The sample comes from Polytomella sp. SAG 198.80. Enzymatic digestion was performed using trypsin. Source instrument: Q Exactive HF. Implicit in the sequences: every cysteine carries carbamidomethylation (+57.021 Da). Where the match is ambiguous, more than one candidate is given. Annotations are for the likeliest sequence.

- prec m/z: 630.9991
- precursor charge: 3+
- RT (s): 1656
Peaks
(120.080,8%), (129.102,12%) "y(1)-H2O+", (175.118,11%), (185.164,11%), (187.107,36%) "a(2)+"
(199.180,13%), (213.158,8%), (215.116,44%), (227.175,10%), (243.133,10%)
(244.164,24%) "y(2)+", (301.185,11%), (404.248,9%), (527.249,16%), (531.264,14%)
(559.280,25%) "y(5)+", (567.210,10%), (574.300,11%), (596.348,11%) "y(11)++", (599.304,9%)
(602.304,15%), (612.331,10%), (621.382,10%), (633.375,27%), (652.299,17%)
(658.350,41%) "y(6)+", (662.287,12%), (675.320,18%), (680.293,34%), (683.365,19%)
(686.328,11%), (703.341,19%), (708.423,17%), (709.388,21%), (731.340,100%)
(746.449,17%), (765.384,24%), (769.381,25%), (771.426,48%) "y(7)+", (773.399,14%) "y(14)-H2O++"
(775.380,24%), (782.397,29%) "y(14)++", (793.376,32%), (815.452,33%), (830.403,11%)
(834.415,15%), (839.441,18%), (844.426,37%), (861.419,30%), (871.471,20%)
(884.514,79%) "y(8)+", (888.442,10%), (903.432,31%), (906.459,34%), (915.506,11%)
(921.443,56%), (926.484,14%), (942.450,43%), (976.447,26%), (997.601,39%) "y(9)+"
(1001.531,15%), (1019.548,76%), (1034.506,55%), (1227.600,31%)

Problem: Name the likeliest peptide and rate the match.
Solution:
* DVLEQDGHILIVNSNPK (0.99)

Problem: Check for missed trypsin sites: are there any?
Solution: It has none.

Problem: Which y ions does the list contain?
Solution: y2, y5, y6, y7, y8, y9, y11 and y14.

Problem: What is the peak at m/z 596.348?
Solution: The peak at m/z 596.348 comes from y(11)++, that is, the last 11 residues (GHILIVNSNPK), charge 2+.

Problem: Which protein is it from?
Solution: Uncharacterized protein (PPAR00522_LOCUS154, A0A7S0YD06, Polytomella parva), residues 126 to 142.